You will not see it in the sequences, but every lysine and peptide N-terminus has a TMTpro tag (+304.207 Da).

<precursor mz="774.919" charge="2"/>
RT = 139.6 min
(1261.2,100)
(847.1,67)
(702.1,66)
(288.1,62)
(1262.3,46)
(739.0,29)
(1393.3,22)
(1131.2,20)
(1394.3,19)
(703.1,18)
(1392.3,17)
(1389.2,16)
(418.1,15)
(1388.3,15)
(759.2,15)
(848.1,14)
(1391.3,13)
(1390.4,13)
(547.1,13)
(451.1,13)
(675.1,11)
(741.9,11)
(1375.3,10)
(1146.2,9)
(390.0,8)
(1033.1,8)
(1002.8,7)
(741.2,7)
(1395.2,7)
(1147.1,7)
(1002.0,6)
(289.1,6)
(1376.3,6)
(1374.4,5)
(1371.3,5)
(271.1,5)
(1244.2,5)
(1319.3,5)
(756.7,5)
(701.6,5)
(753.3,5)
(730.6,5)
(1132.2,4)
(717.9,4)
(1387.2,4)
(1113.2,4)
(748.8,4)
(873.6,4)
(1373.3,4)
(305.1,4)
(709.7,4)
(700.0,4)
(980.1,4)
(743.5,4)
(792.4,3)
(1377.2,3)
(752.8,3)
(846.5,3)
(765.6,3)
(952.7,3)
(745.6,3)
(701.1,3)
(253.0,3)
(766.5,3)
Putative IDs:
- IEQGDWIDLR 0.99
Elemental formula: C63[13C]7H110N16[15N]2O21 | Calculated mass: 1547.8268 Da | Bond coverage: 8 of 9 | Precursor neutral mass: 1547.823 Da
Marked peaks:
| m/z | ion |
|---|---|
| 288.1 | y2 |
| 390.0 | a1 |
| 418.1 | b1 |
| 547.1 | b2 |
| 675.1 | b3 |
| 702.1 | y5 |
| 703.1 | y5 M+1 |
| 765.6 | prec-H2O^2+ |
| 847.1 | b5 |
| 848.1 | b5 M+1 |
| 1033.1 | b6 |
| 1113.2 | y9-H2O |
| 1131.2 | y9 |
| 1132.2 | y9 M+1 |
| 1146.2 | b7 |
| 1147.1 | b7 M+1 |
| 1261.2 | b8 |
| 1262.3 | b8 M+1 |
| 1374.4 | b9 |

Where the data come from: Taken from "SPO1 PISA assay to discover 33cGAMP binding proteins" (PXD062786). Sample source (organism): Bacillus phage SPO1. Cleaved with trypsin. Instrument: Orbitrap Eclipse, CID. MS2 resolution: low (0.5 m/z tolerance).